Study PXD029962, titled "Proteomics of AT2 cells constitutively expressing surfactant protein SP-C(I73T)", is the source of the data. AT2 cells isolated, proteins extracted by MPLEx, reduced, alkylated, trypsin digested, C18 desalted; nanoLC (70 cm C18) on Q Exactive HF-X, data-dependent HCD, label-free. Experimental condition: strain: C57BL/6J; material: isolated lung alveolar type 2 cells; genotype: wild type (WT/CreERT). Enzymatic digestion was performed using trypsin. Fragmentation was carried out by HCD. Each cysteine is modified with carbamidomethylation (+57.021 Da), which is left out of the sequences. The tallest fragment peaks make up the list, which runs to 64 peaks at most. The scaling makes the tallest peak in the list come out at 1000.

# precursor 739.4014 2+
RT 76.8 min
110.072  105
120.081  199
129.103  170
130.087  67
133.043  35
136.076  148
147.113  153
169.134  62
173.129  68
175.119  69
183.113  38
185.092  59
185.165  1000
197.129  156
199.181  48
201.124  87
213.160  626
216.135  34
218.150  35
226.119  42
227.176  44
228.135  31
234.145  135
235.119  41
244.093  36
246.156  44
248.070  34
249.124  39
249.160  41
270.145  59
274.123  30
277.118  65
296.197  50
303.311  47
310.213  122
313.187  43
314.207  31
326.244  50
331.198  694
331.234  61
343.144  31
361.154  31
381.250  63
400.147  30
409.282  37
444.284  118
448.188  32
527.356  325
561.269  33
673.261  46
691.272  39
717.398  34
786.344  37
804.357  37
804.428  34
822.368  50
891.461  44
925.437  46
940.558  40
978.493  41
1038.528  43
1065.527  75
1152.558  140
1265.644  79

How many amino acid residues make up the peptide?
Length: 14 residues.

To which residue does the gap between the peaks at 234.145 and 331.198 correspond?
The gap equals 97.053 and corresponds to proline (P), which has a residue mass of 97.053.

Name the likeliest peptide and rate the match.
{"VILSSSSSCLLPSK": "firm"}

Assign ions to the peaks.
m/z 129.103: y1-H2O
m/z 130.087: y1-NH3
m/z 133.043: Imm-C(cam)
m/z 147.113: y1
m/z 173.129: int(LS-CO)
m/z 183.113: int(LS-H2O)
m/z 185.092: int(PS)
m/z 185.165: a2
m/z 199.181: int(IL-CO)
m/z 201.124: int(LS)
m/z 213.160: b2
m/z 216.135: y2-H2O
m/z 227.176: int(IL)
m/z 234.145: y2
m/z 248.070: int(SC)
m/z 274.123: int(CL)
m/z 296.197: int(ILS-H2O)
m/z 313.187: y3-H2O
m/z 314.207: int(ILS)
m/z 326.244: b3
m/z 331.198: y3
m/z 343.144: int(SCL-H2O)
m/z 361.154: int(SCL)
m/z 444.284: y4
m/z 448.188: int(SSCL)
m/z 717.398: y6
m/z 804.428: y7
m/z 891.461: y8
m/z 978.493: y9
m/z 1065.527: y10
m/z 1152.558: y11
m/z 1265.644: y12